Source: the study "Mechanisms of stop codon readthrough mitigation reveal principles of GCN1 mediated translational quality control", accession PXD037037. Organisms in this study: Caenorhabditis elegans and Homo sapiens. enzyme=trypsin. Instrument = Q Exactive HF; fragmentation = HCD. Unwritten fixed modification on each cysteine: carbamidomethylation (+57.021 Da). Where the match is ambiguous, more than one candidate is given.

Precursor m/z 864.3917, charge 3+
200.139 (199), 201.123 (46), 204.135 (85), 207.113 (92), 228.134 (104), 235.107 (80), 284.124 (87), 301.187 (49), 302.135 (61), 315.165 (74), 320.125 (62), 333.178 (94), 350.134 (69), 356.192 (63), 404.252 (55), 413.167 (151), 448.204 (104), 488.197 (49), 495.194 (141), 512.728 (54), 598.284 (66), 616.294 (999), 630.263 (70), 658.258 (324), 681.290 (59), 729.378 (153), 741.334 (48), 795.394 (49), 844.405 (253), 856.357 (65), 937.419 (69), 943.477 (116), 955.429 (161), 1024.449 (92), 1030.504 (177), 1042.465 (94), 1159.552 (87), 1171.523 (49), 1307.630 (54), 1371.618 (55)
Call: NDQHYPTVSFDGAESVDIPADEGK
Posterior probability: 99%
Runners-up: none close
Modifications: none
Calculated mass: 2590.1460 Da
Error: +2.8 ppm
Explained intensity: 86%
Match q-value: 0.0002
Protein's organism: Caenorhabditis elegans
Observed mass: 2590.153 Da
Residues the ladder does not order: N1-H4, P6-T7, F10-G12, P19-A20, G23-K24
Interpreted peaks: {"201.123": "int(TV)", "204.135": "y2", "207.113": "int(SF-CO)", "235.107": "int(SF)", "284.124": "int(PAD)", "302.135": "int(SVD)", "315.165": "y3-H2O", "320.125": "int(FDG)", "333.178": "y3", "350.134": "int(SFD)", "356.192": "y7-H2O++", "413.167": "int(PADE)", "448.204": "y4", "495.194": "b4", "512.728": "b9-H2O++", "598.284": "y6-H2O", "616.294": "y6", "630.263": "a5", "658.258": "b5", "681.290": "b12++", "729.378": "y7", "844.405": "y8", "856.357": "b7", "937.419": "b8-H2O", "943.477": "y9", "955.429": "b8", "1024.449": "b9-H2O", "1030.504": "y10", "1042.465": "b9", "1159.552": "y11", "1171.523": "b10-H2O"}